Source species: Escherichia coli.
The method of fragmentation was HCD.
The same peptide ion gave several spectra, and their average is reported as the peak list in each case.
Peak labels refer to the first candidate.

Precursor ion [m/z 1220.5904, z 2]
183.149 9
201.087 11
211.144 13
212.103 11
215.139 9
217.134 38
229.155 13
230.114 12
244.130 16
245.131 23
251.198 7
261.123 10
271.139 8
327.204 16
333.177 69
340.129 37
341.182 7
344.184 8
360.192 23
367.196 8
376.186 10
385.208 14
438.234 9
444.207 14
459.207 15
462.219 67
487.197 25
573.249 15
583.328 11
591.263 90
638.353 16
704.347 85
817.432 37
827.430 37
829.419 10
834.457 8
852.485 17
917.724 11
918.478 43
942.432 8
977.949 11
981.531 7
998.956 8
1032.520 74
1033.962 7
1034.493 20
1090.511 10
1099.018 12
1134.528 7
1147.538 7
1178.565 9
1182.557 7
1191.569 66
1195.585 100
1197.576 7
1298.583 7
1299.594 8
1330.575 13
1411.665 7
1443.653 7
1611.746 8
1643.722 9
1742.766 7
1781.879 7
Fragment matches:
333.177  y3+ +GEK
462.219  y4+ +E
591.263  y5+ +E
704.347  y6+ +L
817.432  y7+ +L
918.478  y8+ +T
1032.520  y9+ +N
1195.585  y10+ +Y
1781.879  y15+
444.207  y4-H2O+
573.249  y5-H2O+
1178.565  y10-NH3+
201.087  AE internal
212.103  TQ-H2O internal
215.139  TL internal
230.114  TQ internal
271.139  QAA internal
327.204  AALA internal
385.208  ALAE internal
Suggested sequence: CTQAALALAELC(+57.02)YNTLLEEGEK
Match confidence: 0.90
Mods: carbamidomethylation on C12 | Molecular formula: C104H170N26O37S2 | Calculated monoisotopic mass: 2439.1662 Da | Share of listed intensity explained: 52% | Bonds covered: 9 of 21 | Species: Escherichia coli | Order taken from the database: C1-A7, L8-C12, G20-K22